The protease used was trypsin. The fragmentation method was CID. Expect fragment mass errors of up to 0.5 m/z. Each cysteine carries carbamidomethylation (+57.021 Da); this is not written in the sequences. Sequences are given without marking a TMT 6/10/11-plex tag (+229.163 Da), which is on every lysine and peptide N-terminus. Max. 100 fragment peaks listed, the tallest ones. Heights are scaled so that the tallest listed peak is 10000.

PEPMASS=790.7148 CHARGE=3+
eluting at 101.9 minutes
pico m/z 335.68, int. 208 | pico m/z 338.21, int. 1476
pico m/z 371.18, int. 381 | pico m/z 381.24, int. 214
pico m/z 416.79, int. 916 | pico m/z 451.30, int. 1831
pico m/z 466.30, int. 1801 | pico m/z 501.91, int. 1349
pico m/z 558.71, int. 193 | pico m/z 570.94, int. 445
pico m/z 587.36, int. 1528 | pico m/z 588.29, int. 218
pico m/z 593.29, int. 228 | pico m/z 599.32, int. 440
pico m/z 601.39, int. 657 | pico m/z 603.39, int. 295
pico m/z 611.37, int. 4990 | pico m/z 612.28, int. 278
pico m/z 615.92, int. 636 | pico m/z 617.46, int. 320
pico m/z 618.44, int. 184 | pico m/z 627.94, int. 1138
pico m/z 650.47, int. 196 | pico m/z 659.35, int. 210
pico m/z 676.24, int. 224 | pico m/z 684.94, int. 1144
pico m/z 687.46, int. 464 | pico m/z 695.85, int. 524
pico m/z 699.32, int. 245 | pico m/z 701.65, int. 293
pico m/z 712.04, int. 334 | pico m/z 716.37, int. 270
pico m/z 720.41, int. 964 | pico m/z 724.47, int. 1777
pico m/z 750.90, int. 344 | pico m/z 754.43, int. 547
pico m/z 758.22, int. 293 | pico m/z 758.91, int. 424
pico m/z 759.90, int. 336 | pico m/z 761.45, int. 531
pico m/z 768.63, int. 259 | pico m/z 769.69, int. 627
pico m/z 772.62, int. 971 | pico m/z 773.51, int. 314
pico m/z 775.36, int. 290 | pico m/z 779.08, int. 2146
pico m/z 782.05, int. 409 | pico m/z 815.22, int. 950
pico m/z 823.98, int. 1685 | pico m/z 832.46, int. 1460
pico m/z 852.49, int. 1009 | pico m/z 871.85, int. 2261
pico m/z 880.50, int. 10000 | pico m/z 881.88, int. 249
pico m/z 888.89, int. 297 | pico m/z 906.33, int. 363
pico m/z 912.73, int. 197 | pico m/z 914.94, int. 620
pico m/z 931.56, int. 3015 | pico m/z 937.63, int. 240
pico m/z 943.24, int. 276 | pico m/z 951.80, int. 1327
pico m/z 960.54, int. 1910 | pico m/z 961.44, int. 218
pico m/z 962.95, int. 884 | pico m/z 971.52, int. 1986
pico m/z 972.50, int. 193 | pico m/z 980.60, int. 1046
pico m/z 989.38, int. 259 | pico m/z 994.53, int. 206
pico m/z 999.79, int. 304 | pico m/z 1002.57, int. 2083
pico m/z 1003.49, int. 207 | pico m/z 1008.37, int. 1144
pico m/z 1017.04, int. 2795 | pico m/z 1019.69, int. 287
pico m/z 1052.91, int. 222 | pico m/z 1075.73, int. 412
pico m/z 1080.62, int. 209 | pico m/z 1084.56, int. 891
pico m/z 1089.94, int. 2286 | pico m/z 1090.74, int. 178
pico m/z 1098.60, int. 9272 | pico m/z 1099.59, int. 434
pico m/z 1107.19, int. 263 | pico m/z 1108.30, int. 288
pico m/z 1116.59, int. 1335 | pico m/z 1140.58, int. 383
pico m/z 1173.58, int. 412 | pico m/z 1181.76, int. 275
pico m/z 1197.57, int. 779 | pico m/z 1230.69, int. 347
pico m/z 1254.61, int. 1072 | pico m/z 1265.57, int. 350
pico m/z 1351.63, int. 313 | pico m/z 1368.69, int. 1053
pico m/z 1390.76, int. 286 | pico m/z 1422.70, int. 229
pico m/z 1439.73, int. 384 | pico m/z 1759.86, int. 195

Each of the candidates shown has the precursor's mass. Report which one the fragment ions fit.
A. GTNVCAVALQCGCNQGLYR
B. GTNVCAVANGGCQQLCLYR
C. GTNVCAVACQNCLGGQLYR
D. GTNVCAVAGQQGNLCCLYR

Option B.

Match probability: 0.99
Annotated peaks:
880.50  b15^2+
1098.60  b18^2+
611.37  y4
931.56  b7
1017.04  b17^2+
1002.57  b8
960.54  b16^2+
451.30  y3
466.30  b7^2+
724.47  y5
823.98  b14^2+
587.36  b10^2+
338.21  y2
832.46  b6
501.91  b8^2+
1116.59  b9
684.94  y11^2+
627.94  y10^2+
1254.61  y10
1368.69  y11
980.60  y7
852.49  y6
720.41  y12^2+
416.79  b6^2+
1197.57  y9
601.39  b4
615.92  b11^2+
761.45  b5
695.85  b12^2+
570.94  y8^2+
599.32  y9^2+
1173.58  b10
1439.73  y12
1140.58  y8
1230.69  b11
750.90  b13-H2O^2+
1351.63  y11-NH3
1390.76  b12
612.28  y4 13C
1422.70  y12-NH3
593.29  y4-H2O
1003.49  b8 13C
1759.86  b15